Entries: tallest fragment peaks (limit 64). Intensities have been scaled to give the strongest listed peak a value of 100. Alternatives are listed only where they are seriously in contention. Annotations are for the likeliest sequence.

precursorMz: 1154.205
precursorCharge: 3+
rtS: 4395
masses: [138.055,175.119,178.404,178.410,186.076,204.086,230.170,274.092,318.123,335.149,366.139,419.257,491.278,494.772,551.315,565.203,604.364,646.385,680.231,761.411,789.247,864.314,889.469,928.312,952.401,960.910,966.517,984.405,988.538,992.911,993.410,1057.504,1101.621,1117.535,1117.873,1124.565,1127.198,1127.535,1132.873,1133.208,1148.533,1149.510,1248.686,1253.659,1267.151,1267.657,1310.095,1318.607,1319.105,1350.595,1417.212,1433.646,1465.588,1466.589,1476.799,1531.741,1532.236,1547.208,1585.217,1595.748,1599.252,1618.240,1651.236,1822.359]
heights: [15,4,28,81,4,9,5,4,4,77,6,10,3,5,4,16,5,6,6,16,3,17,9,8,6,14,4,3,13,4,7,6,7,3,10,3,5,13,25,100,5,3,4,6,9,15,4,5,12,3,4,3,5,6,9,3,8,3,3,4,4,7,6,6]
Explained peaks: 175.12 is y1+, 318.12 is y2-NH3+, 335.15 is y2+, 419.26 is b1+, 565.20 is y4+, 646.39 is b3+, 680.23 is y5+, 761.41 is b4+, 864.31 is y7-CH4SO+, 889.47 is b5+, 928.31 is y7+, 960.91 is y16-CH4SO++, 966.52 is b14++, 988.54 is b6+, 992.91 is y16++, 993.41 is y16++ 13C, 1101.62 is b7+, 1132.87 is precursor-CH4SO+++, 1148.53 is precursor-NH3+++, 1248.69 is b8+, 1267.15 is b19++, 1267.66 is b19++ 13C, 1318.61 is y22-CH4SO++, 1319.11 is y22-CH4SO++ 13C, 1350.60 is y22++, 1465.59 is y12-CH4SO+, 1466.59 is y12-CH4SO+ 13C, 1476.80 is b10+
Candidates, best first:
#1 (+304.21)-NLNDQVLFIDQGNRPLFEDM(+15.99)TDS(+27.99)DC(+57.02)R [90%]
Modifications: a TMTpro tag on the N-terminus, oxidation on M20, formylation on S23 and carbamidomethylation on C25 | Theoretical neutral mass: 3459.5996 Da | Bonds covered: 14 of 25 | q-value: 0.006 | Protein match: Interleukin-18 (IL18, Q14116) | Location: 50-75 | Protein's organism: Homo sapiens | Observed mass: 3459.593 Da

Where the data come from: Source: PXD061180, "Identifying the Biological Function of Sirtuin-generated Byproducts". Species: Homo sapiens. Experimental condition: strain: HCT116; material: cell lysate; extract: soluble fraction after 48-58 °C heat gradient; multiplexed treatments: water control, O-acetyl-ADP-ribose, ADP-ribose, nicotinamide, NAD, AMP (1 mM each). Digestion protease: trypsin. Peptides were fragmented with HCD and the spectra were recorded on Orbitrap Fusion Lumos.